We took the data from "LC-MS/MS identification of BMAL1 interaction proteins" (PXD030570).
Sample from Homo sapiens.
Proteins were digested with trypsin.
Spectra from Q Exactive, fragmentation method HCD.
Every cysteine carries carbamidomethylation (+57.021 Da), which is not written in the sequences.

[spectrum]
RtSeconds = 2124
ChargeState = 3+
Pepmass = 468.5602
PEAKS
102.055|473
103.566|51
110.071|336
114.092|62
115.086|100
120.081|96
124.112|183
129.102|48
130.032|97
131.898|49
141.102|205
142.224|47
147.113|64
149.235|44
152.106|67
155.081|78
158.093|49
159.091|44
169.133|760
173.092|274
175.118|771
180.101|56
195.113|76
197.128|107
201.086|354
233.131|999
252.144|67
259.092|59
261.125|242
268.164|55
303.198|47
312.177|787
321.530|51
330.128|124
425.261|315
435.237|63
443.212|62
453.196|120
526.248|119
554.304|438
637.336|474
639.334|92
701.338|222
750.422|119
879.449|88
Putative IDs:
1. M[+15.9949]IAEEIM[+15.9949]EIHR [firm]
Modified residues: oxidation on M1 and oxidation on M7 | Elemental formula: C58H98N16O20S2 | Precursor mass error: +0.2 ppm | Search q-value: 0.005 | Organism: Homo sapiens | Measured neutral mass: 1402.659 Da | Order taken from the database: M1-I2, A3-I6
Assigned peaks: 102.055 = imm. E; 110.071 = imm. H; 158.093 = y1-NH3; 173.092 = AE-CO internal; 175.118 = y1; 197.128 = b2-CH4SO; 201.086 = AE internal; 233.131 = a2; 259.092 = EE internal; 261.125 = b2; 268.164 = b3-CH4SO; 312.177 = y2; 330.128 = AEE internal; 425.261 = y3; 443.212 = IAEE internal; 526.248 = b5-CH4SO; 554.304 = y4; 637.336 = y5-CH4SO; 639.334 = b6-CH4SO; 701.338 = y5; 750.422 = y6-CH4SO